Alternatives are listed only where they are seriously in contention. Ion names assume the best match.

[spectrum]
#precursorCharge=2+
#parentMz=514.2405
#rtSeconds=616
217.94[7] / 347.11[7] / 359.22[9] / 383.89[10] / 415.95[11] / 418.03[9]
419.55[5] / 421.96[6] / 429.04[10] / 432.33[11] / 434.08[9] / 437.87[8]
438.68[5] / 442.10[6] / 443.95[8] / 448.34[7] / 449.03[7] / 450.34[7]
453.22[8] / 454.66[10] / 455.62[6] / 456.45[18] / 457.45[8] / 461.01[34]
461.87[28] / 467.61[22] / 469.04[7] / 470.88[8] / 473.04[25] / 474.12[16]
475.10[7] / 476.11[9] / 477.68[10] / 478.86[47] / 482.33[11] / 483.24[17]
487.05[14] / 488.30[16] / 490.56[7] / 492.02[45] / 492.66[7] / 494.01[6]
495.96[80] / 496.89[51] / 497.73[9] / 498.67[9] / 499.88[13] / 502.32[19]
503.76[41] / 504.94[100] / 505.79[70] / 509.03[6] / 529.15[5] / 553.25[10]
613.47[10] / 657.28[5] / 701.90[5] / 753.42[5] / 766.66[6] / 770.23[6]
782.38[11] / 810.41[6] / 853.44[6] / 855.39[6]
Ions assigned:
359.22  y3 +IAR
495.96  y4 +H
553.25  y5 +G
810.41  y7 +EQ
217.94  b2 +C[+57.0215]G
347.11  b3 +E
782.38  b7
853.44  b8 +A
504.94  precursor-H2O 2+
Possible sequences:
* C[+57.0215]GEQGHIAR: 99%
Molecular formula: C40H66N16O14S; Monoisotopic mass: 1026.4665 Da; Mass error: -0.1 ppm; Intensity explained: 23%; Bond coverage: 7 of 8; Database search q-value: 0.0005; Measured neutral mass: 1026.466 Da; Stretches of unproven order: C1-G2

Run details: Digested with trypsin. Ions fragmented via CID. MS2 resolution: low (0.5 m/z tolerance).